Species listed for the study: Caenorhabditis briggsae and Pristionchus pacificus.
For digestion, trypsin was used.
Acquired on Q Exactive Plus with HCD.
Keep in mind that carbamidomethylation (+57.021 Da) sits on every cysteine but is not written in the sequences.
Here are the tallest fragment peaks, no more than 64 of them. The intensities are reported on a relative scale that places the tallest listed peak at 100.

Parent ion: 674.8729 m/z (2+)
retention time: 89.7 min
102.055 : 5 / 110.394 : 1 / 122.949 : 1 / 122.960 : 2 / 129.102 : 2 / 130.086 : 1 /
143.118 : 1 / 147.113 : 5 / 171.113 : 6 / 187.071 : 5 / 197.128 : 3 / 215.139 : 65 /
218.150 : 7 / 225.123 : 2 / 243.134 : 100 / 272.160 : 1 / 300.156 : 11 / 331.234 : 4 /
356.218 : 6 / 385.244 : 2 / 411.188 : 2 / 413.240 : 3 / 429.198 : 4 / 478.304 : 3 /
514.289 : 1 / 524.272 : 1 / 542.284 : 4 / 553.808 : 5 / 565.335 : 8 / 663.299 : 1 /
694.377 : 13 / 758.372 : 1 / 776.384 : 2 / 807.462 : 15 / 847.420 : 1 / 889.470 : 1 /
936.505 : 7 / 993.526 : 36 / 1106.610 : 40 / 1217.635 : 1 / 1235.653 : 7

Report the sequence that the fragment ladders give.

The precursor is at m/z 674.8729, its charge is 2+, and its neutral mass is 1347.731 Da.

From a start of water plus a proton (19.018), the y ions read from the C-terminal end:
y1 147.113: +128.095 = K
y2 218.150: +71.037 = A
y3 331.234: +113.084 = L/I
y4 478.304: +147.070 = F
y5 565.335: +87.031 = S
y6 694.377: +129.042 = E
y7 807.462: +113.085 = L/I
y8 936.505: +129.043 = E
y9 993.526: +57.021 = G
y10 1106.610: +113.084 = L/I
y11 1235.653: +129.043 = E
MH+ minus the last y ion: 113.09 = L/I

The b ladder begins at 1.007 (a proton) and is read from the N-terminus:
b2 243.134: +242.127 = possibly E + L/I, or K + N (order not shown)
b3 356.218: +113.084 = L/I
b4 413.240: +57.022 = G
b5 542.284: +129.044 = E

Match: IELGEIESFLAK, calculated mass 1347.729 Da. Caveat: nothing in these steps tells L from I.

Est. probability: 99%
Labelled peaks: b2 (243.134), a2 (215.139), y10 (1106.610), y9 (993.526), y7 (807.462), y6 (694.377), internal ELG (300.156), y5 (565.335), y8 (936.505), y11 (1235.653), y2 (218.150), b3 (356.218), internal LG (171.113), internal GE (187.071), y10^2+ (553.808), y1 (147.113), E immonium (102.055), y3 (331.234), internal ELGE (429.198), b5 (542.284), b4 (413.240), y4 (478.304), b2-H2O (225.123), a4 (385.244), y1-H2O (129.102), y11-H2O (1217.635), a5 (514.289), b5-H2O (524.272), y1-NH3 (130.086), internal LG-CO (143.118)